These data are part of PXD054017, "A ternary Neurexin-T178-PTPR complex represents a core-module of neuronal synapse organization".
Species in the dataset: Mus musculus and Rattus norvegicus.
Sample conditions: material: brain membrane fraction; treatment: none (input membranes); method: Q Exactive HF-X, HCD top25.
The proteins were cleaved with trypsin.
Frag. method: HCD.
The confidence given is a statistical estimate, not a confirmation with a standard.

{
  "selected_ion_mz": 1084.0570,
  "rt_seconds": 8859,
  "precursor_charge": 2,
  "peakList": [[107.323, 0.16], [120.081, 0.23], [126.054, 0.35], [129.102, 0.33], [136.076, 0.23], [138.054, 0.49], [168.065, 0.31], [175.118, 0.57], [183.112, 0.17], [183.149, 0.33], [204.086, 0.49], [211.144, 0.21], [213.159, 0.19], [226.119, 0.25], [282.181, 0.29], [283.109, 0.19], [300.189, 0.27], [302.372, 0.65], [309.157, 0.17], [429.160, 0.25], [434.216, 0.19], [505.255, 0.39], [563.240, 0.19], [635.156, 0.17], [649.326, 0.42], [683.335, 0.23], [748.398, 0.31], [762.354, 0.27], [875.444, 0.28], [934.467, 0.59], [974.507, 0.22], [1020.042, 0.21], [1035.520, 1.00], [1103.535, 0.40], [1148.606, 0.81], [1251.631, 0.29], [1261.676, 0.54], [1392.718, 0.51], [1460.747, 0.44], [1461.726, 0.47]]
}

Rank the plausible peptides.
VLSMAC[Carbamidomethyl]LMLLTWVNSSSVR
P(correct): 0.99

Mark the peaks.
mz,ion
175.118,y_1
213.159,b_2
282.181,b_3-H2O
300.189,b_3
649.326,y_6
748.398,y_7
934.467,y_8
1035.520,y_9
1148.606,y_10
1261.676,y_11
1392.718,y_12

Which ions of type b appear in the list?
b2 and b3.

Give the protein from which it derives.
Asc-type amino acid transporter 1 (Slc7a10, P63115, Mus musculus), residues 169 to 187; number of other genes with the same peptide: 1.